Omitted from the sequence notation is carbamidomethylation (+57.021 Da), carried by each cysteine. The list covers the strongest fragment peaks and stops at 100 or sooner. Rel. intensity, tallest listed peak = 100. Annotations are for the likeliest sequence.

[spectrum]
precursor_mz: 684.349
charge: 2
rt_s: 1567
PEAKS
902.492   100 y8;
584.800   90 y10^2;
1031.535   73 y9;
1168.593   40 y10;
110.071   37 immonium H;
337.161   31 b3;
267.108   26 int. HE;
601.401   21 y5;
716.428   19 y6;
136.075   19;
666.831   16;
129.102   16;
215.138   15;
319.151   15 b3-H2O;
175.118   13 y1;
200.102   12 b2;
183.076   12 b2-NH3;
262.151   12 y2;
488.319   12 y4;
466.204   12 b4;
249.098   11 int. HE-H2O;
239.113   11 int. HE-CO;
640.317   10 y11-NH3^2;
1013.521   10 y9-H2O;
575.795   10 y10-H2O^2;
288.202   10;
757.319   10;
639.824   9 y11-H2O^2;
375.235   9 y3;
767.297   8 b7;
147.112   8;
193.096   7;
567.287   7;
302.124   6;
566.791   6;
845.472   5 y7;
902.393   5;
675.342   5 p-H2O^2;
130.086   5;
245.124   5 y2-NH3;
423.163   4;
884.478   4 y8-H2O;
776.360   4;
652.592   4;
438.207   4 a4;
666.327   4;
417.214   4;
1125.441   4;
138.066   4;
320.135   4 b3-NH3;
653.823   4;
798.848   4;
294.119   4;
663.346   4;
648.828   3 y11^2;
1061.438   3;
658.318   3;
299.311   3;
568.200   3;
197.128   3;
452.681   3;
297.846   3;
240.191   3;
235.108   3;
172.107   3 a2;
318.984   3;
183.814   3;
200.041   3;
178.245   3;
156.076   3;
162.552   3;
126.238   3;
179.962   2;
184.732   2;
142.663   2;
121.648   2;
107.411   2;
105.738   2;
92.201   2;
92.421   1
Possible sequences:
- AQHEGEDIIISR	99%
PTMs: none
Chemical formula: C57H94N18O21
Calculated mass: 1366.6841 Da
Explained intensity: 73%
Bond coverage: 11 of 11
Measured neutral mass: 1366.683 Da
Order taken from the database: none

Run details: The sample comes from Prevotella intermedia ATCC 25611 = DSM 20706. The study characterises C-terminal glycosylation and signal cleavage of type IX secretion system cargo proteins in Prevotella intermedia, which carry short or long C-terminal signal domains. Membrane and outer membrane vesicle fractions were partially deglycosylated, separated by SDS-PAGE into gel segments and analysed by LC-MS/MS; culture fluid proteins below 10 kDa were analysed to locate cleavage sites. Experimental condition: strain: ATCC 25611; medium: brain-heart infusion and tryptic soy broth with hemin, vitamin K and cysteine; time: 24 h growth. Cleaved with trypsin. For these measurements the instrument was Orbitrap Fusion Lumos.